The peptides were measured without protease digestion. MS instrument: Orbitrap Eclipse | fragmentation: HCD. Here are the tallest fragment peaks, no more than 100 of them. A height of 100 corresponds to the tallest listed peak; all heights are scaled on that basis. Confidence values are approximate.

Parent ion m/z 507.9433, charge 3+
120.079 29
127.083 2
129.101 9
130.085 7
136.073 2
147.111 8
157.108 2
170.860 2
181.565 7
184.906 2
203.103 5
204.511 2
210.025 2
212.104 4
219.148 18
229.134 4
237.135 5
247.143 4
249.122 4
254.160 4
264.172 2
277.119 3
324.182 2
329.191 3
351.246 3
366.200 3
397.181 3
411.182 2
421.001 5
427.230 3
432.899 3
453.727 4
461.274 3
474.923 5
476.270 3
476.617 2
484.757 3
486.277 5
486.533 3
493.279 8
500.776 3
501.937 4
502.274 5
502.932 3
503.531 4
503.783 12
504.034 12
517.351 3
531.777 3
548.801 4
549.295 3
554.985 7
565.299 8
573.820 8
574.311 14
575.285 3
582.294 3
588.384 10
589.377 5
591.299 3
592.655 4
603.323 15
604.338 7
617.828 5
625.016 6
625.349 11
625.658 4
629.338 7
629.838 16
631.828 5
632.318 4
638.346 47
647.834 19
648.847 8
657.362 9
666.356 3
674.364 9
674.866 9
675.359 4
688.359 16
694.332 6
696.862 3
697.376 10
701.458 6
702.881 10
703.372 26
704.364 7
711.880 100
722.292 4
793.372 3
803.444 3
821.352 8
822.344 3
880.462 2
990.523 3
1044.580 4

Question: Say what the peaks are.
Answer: 147.111 (y(1)), 517.351 (y(4)), 588.384 (y(5)), 701.458 (y(6)), 990.523 (y(8)), 573.820 (y(9) 2+), 638.346 (y(10) 2+), 711.880 (y(11) 2+), 474.923 (y(11) 3+), 247.143 (b(2)), 821.352 (b(6)), 411.182 (b(6) 2+), 631.828 (b(10) 2+), 688.359 (b(11) 2+), 129.101 (y(1)-H2O), 130.085 (y(1)-NH3), 629.338 (y(10)-H2O 2+), 629.838 (y(10)-NH3 2+), 702.881 (y(11)-H2O 2+), 703.372 (y(11)-NH3 2+), 229.134 (b(2)-H2O), 219.148 (a(2)), 501.937 (prec-H2O 3+), 502.274 (prec-NH3 3+), 249.122 (int(FE-CO)), 277.119 (int(FE)), 329.191 (int(ART)), 120.079 (imm F)

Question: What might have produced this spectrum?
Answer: {"VFERC(+57.02)ELARTLK": "99%"}